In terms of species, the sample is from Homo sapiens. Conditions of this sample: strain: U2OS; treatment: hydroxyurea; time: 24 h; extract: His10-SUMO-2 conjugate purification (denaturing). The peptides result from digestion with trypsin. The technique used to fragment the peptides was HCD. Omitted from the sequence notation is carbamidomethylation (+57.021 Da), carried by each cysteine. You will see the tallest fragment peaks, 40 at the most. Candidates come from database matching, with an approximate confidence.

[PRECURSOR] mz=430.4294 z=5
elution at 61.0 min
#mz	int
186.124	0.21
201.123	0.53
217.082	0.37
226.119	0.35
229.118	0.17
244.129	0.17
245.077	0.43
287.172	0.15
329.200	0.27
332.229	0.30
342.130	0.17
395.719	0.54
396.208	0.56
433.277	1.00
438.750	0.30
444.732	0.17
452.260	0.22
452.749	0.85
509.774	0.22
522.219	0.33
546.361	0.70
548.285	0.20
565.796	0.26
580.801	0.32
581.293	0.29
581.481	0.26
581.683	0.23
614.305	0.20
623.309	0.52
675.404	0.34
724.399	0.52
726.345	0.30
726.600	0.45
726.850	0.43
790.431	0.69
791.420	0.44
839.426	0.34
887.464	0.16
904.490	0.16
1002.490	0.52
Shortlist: {"DKYDIRIPEDLDEITGKK": 0.99}
PTMs: none; Chemical formula: C94H154N24O33; Monoisotopic mass: 2147.1110 Da; Intensity explained: 69%; Protein: MORC family CW-type zinc finger protein 3 (MORC3, Q14149); Location: 215-232; Species: Homo sapiens; Residues whose order the peaks leave open: D1-K2, Y3-D4, I5-R6, P8-E9, G16-K18
Peak assignments:
186.12 → int GK
201.12 → int DI-CO
217.08 → int ED-CO
226.12 → b2-H2O
229.12 → int DI
244.13 → b2
245.08 → int ED
287.17 → int TGK
329.20 → y6-H2O++
332.23 → y3
342.13 → int PED
395.72 → y7++
396.21 → b6++
433.28 → y4
452.26 → y8++
452.75 → b7++
509.77 → y9++
522.22 → b4
546.36 → y5
548.29 → int YDIR
565.80 → b9++
614.31 → b10-H2O++
623.31 → b10++
675.40 → y6
790.43 → y7
887.46 → b7-NH3
904.49 → b7